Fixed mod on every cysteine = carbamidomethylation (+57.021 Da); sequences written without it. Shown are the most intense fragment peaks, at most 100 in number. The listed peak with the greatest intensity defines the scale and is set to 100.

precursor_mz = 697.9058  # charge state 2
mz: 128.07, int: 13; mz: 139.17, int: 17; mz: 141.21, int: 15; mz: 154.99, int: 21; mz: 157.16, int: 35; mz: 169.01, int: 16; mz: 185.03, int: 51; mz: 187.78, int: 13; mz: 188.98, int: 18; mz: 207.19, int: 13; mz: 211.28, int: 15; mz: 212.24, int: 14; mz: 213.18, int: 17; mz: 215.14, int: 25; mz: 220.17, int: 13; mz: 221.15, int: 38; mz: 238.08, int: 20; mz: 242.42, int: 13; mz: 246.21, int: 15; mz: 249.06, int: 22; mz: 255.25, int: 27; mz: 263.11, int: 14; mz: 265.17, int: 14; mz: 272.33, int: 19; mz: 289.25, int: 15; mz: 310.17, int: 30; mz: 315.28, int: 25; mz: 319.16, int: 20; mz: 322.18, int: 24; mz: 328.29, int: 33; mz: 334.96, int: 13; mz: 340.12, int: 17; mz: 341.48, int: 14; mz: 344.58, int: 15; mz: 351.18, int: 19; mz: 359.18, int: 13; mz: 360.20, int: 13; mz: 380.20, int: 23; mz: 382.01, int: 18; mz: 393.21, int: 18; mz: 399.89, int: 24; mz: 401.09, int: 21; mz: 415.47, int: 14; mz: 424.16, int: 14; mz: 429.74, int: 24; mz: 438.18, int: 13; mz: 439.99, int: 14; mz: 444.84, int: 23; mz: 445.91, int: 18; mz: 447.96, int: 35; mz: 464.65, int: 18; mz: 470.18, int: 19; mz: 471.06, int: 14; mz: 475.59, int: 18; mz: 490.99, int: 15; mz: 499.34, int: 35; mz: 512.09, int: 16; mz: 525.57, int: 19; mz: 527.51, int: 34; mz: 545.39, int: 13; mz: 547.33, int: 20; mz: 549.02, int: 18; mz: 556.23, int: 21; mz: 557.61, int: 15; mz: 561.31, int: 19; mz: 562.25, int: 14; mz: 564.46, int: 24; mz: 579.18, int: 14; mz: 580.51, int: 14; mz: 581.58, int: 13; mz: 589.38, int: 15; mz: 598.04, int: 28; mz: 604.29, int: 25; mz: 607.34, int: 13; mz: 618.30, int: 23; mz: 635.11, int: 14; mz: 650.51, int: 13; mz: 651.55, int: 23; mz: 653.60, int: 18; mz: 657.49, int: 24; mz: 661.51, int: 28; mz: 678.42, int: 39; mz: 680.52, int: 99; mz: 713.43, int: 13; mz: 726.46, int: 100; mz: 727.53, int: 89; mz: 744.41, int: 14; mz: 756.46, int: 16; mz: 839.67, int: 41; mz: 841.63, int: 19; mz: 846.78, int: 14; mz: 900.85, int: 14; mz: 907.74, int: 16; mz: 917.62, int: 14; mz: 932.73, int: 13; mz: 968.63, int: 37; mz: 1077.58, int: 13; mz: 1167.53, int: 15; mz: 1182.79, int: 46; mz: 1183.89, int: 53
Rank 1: VLDVELPLPFPR, probability 99%
Modifications: none | Chemical formula: C67H107N15O17 | Theoretical neutral mass: 1393.7969 Da | Error: +0.1 ppm | Explained intensity: 21%
Peak labels: y1-H2O = 157.16 | a2 = 185.03 | b2 = 213.18 | y2-NH3 = 255.25 | y2 = 272.33 | b3-H2O = 310.17 | b3 = 328.29 | b5 = 556.23 | b6-H2O = 651.55 | y6 = 726.46 | y7 = 839.67 | y8 = 968.63 | y10 = 1182.79

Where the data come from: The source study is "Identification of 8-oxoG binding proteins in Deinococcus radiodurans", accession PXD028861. Sample organism: Deinococcus radiodurans R1 = ATCC 13939 = DSM 20539. Sample details: strain: R1 (ATCC 13939); material: whole-cell lysate; genotype: wild type; treatment: 8-oxoG-modified RNA bait; medium: TGY; time: harvested at OD600 0.8; extract: RNA affinity pull-down eluate. Proteins were cut into peptides with trypsin. Fragmentation: HCD. MS2 resolution: low (0.5 m/z tolerance).